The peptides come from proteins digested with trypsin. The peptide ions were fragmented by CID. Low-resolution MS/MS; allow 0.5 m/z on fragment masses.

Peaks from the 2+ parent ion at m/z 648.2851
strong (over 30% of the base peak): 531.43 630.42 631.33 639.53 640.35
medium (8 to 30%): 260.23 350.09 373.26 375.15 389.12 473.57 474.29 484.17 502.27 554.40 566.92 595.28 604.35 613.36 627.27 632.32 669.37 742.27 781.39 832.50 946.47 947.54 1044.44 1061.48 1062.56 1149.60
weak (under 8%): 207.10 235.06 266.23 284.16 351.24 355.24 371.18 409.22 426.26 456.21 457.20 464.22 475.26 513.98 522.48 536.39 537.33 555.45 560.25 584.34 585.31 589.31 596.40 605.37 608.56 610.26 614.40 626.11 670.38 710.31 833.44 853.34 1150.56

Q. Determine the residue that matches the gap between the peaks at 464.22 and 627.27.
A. Gap of 163.05 observed, consistent with residue mass 163.06 for tyrosine (Y).

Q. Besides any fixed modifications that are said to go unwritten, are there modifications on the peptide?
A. Modifications to report: none.

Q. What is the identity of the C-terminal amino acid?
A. K, that is, lysine.

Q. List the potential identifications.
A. YADNYDQAAHK
Estimated confidence: 99%
Next best: none close

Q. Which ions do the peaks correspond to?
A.
207.10,a2
235.06,b2
266.23,y2-18
284.16,y2
350.09,b3
355.24,y3
409.22,y4-17
426.26,y4
464.22,b4
531.43,y9^2
536.39,y5-18
537.33,y5-17
554.40,y5
555.45,y5 iso1
566.92,y10^2
610.26,b5-17
627.27,b5
639.53,precursor-18^2
669.37,y6
670.38,y6 iso1
742.27,b6
832.50,y7
833.44,y7 iso1
853.34,b7-17
946.47,y8
947.54,y8 iso1
1044.44,y9-17
1061.48,y9
1062.56,y9 iso1
1149.60,b10
1150.56,b10 iso1

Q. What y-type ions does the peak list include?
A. y2, y3, y4, y5, y6, y7, y8, y9 and y10.

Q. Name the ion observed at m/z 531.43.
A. It is y9^2 at m/z 531.43: the last 9 residues (DNYDQAAHK), charge 2+.